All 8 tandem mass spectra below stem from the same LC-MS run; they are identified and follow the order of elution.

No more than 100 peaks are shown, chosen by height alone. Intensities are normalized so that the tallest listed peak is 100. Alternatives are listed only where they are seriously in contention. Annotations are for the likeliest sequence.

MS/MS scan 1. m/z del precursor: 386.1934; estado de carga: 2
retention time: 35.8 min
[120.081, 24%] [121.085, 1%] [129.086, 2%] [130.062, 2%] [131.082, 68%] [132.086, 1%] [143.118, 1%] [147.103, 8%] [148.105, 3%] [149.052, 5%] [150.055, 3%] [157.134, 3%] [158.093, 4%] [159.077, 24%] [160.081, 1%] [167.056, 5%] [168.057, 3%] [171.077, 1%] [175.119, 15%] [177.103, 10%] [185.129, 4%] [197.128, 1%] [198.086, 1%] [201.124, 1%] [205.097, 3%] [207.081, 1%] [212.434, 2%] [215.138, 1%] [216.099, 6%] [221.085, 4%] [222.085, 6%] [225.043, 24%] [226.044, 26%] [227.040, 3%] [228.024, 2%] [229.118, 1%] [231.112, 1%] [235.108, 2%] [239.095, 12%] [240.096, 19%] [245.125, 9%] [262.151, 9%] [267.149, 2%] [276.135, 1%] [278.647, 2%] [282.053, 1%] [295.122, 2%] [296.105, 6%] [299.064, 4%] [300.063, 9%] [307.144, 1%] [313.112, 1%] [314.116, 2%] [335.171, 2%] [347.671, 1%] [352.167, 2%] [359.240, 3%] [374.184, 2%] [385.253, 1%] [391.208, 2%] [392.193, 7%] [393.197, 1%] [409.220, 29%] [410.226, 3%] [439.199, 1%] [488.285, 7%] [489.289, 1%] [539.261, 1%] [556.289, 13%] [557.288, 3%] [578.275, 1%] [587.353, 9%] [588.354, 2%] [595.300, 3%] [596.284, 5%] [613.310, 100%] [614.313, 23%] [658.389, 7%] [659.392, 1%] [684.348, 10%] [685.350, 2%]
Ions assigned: 175.119 = y1 +R, 262.151 = y2 +S, 409.220 = y3 +F, 556.289 = y4 +F, 278.647 = y4^2, 613.310 = y5 +G, 684.348 = y6 +A, 159.077 = b2 +SA, 216.099 = b3 +G, 158.093 = y1-NH3, 245.125 = y2-NH3, 391.208 = y3-H2O, 392.193 = y3-NH3, 539.261 = y4-NH3, 595.300 = y5-H2O, 596.284 = y5-NH3, 198.086 = b3-H2O, 131.082 = a2, 177.103 = GF-CO internal, 205.097 = GF internal, 235.108 = FS internal, 276.135 = AGF internal, 352.167 = GFF internal, 439.199 = GFFS internal, 120.081 = imm F, 121.085 = imm F 13C, 132.086 = a2 13C, 160.081 = b2 13C, 393.197 = y3-NH3 13C, 410.226 = y3 13C, 557.288 = y4 13C, 614.313 = y5 13C, 685.350 = y6 13C
Sequences that fit: {"SAGFFSR": "almost certain"}
Bonds covered: 6 of 6; Observed mass: 770.372 Da

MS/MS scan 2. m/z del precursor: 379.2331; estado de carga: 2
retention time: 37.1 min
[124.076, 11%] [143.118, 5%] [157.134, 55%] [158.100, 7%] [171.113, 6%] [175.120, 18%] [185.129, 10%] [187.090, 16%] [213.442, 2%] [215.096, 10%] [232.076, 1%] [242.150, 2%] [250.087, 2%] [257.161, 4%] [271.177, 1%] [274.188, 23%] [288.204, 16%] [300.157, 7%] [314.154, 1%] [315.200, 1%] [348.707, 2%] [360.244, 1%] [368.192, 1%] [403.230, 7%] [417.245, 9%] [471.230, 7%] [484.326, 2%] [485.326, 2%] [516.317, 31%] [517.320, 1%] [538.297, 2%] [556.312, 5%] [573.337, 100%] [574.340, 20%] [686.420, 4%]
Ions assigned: 175.120 = y1 +R, 274.188 = y2 +V, 403.230 = y3 +E, 516.317 = y4 +L, 573.337 = y5 +G, 686.420 = y6 +L, 185.129 = b2 +AL, 242.150 = b3 +G, 257.161 = y2-NH3, 556.312 = y5-NH3, 157.134 = a2, 143.118 = LG-CO internal, 171.113 = LG internal, 300.157 = GLE internal, 517.320 = y4 13C, 574.340 = y5 13C
Sequences that fit: {"ALGLEVR": "almost certain"}
Bonds covered: 6 of 6; Observed mass: 756.452 Da

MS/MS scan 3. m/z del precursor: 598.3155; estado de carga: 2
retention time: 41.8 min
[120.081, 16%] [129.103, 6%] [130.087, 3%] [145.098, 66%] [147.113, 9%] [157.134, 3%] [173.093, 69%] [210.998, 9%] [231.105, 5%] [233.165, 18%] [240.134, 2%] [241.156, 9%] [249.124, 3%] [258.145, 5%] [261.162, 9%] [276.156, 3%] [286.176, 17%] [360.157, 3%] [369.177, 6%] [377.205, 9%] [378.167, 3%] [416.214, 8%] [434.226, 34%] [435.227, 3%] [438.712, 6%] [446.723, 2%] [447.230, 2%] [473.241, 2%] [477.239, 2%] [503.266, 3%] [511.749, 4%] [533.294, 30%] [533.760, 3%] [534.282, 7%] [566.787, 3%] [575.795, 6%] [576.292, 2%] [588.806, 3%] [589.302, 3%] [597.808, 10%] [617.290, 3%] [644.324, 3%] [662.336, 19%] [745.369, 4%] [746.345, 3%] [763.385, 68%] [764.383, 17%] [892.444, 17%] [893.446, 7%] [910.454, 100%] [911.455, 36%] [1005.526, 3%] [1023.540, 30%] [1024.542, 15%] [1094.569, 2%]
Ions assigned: 147.113 = y1 +K, 276.156 = y2 +E, 377.205 = y3 +T, 434.226 = y4 +G, 533.294 = y5 +V, 662.336 = y6 +E, 763.385 = y7 +T, 910.454 = y8 +F, 1023.540 = y9 +I, 1094.569 = y10 +A, 173.093 = b2 +TA, 286.176 = b3 +I, 129.103 = y1-H2O, 130.087 = y1-NH3, 258.145 = y2-H2O, 416.214 = y4-H2O, 644.324 = y6-H2O, 745.369 = y7-H2O, 892.444 = y8-H2O, 446.723 = y8-H2O^2, 1005.526 = y9-H2O, 503.266 = y9-H2O^2, 145.098 = a2, 233.165 = IF-CO internal, 249.124 = FT internal, 261.162 = IF internal, 360.157 = FTE-H2O internal, 378.167 = FTE internal, 477.239 = FTEV internal, 120.081 = imm F, 435.227 = y4 13C, 764.383 = y7 13C, 893.446 = y8-H2O 13C, 911.455 = y8 13C, 1024.542 = y9 13C
Sequences that fit: {"TAIFTEVGTEK": "almost certain"}
Bonds covered: 10 of 10; Observed mass: 1194.616 Da

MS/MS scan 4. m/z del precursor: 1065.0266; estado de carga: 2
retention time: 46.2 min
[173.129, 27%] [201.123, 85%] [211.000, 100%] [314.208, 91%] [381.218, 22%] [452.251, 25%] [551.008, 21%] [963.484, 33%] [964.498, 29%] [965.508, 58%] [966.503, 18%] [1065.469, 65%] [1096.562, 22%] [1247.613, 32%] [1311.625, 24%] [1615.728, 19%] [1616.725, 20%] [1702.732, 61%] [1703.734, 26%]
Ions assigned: 381.218 = y3 +AYK, 452.251 = y4 +A, 965.508 = y9, 1096.562 = y10 +M, 1311.625 = y12 +SQ, 1615.728 = y15 +GSC(+57.02), 1702.732 = y16 +S, 201.123 = b2 +TV, 314.208 = b3 +I, 173.129 = a2, 966.503 = y9 13C, 1616.725 = y15 13C, 1703.734 = y16 13C
Sequences that fit: {"TVILSGSC(+57.02)SQMTNAQVAAYK": "highly likely"}
Bonds covered: 9 of 19; Observed mass: 2128.039 Da

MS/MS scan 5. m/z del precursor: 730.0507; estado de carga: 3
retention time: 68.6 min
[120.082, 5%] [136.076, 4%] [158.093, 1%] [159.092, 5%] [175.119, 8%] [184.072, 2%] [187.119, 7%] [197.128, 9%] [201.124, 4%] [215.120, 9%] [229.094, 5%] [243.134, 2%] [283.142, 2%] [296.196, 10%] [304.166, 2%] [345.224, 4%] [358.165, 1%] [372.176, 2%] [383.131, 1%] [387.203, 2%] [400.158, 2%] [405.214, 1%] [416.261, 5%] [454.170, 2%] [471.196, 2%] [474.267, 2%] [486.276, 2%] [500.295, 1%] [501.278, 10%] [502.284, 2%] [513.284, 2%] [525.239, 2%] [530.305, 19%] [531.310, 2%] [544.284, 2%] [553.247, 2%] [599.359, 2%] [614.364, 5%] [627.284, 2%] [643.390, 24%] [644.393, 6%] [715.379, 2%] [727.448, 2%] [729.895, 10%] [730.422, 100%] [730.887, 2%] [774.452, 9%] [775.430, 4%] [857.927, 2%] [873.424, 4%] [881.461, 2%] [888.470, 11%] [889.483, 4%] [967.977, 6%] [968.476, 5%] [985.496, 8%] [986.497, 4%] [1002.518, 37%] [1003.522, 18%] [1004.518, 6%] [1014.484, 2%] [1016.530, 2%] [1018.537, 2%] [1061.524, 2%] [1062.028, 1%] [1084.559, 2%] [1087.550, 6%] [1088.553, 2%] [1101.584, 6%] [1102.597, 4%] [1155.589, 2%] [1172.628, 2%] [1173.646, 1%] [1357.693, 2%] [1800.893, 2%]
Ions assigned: 175.119 = y1 +R, 345.224 = y3 +GL, 416.261 = y4 +A, 530.305 = y5 +N, 643.390 = y6 +I, 888.470 = y8 +NM, 1002.518 = y9 +N, 1101.584 = y10 +V, 1172.628 = y11 +A, 1016.530 = b12, 1087.550 = b13 +A, 158.093 = y1-NH3, 513.284 = y5-NH3, 985.496 = y9-NH3, 1084.559 = y10-NH3, 1155.589 = y11-NH3, 197.128 = b2-H2O, 296.196 = b3-H2O, 500.295 = b5-H2O, 599.359 = b6-H2O, 201.124 = TV internal, 229.094 = NN internal, 304.166 = VFG internal, 405.214 = TVFG internal, 120.082 = imm F, 531.310 = y5 13C, 644.393 = y6 13C, 986.497 = y9-NH3 13C, 1003.522 = y9 13C, 1004.518 = y9 13C2, 1088.553 = b13 13C
Sequences that fit: {"ITVFGVGGGGGNAVNNMINAGLR": "highly likely"}
Bonds covered: 9 of 22; Observed mass: 2187.130 Da

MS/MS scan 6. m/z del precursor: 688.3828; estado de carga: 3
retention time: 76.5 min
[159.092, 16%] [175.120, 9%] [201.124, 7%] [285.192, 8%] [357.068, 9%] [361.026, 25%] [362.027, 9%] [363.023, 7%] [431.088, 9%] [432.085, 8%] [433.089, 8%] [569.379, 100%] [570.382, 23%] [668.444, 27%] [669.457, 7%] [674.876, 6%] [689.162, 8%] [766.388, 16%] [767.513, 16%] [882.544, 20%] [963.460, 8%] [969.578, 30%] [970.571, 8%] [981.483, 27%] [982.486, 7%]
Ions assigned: 175.120 = y1 +R, 569.379 = y5, 285.192 = y5^2, 668.444 = y6 +V, 767.513 = y7 +V, 882.544 = y8 +D, 969.578 = y9 +S, 766.388 = b6, 981.483 = b8 +SQ, 963.460 = b8-H2O, 201.124 = IS internal, 159.092 = imm W, 570.382 = y5 13C, 982.486 = b8 13C
Sequences that fit: {"LTWHDISQISDVVPLLAR": "highly likely"}
Bonds covered: 8 of 17; Observed mass: 2062.127 Da

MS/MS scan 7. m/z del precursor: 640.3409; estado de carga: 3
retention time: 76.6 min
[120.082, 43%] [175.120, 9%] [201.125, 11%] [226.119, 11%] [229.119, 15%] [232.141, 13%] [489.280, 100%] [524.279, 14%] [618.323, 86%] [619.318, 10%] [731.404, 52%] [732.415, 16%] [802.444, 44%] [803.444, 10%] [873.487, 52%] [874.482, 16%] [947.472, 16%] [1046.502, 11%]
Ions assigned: 175.120 = y1 +R, 232.141 = y2 +G, 489.280 = y5 +GSL, 618.323 = y6 +E, 731.404 = y7 +I, 802.444 = y8 +A, 873.487 = y9 +A, 229.119 = b2 +LD, 947.472 = b9, 201.125 = a2, 226.119 = PQ internal, 120.082 = imm F, 803.444 = y8 13C, 874.482 = y9 13C
Sequences that fit: {"LDFFPQAGAVAAIEGSLGR": "almost certain"}
Bonds covered: 9 of 18; Observed mass: 1918.001 Da

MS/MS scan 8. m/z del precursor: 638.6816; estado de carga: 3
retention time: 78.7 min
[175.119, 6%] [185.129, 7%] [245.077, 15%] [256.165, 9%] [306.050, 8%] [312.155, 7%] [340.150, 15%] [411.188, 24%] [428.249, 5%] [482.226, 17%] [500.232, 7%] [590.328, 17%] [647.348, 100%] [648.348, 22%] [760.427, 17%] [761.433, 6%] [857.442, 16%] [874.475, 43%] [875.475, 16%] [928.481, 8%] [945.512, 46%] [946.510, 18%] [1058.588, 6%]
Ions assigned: 175.119 = y1 +R, 590.328 = y5, 647.348 = y6 +G, 760.427 = y7 +L, 874.475 = y8 +N, 945.512 = y9 +A, 1058.588 = y10 +L, 245.077 = b2 +ED, 500.232 = b5 +IAA, 857.442 = y8-NH3, 928.481 = y9-NH3, 340.150 = b3-H2O, 411.188 = b4-H2O, 482.226 = b5-H2O, 185.129 = IA internal, 256.165 = IAA internal, 648.348 = y6 13C, 761.433 = y7 13C, 875.475 = y8 13C, 946.510 = y9 13C
Sequences that fit: {"EDIAALAATLANLGSQTVR": "almost certain"}
Bonds covered: 9 of 18; Observed mass: 1913.023 Da

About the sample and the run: The sample comes from Brucella abortus. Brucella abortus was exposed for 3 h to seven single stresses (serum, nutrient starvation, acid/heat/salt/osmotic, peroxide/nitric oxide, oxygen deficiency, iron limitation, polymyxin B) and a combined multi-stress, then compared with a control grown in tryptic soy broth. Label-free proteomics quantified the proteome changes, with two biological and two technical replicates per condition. Proteins were proteolysed with trypsin. The instrument used was Q Exactive.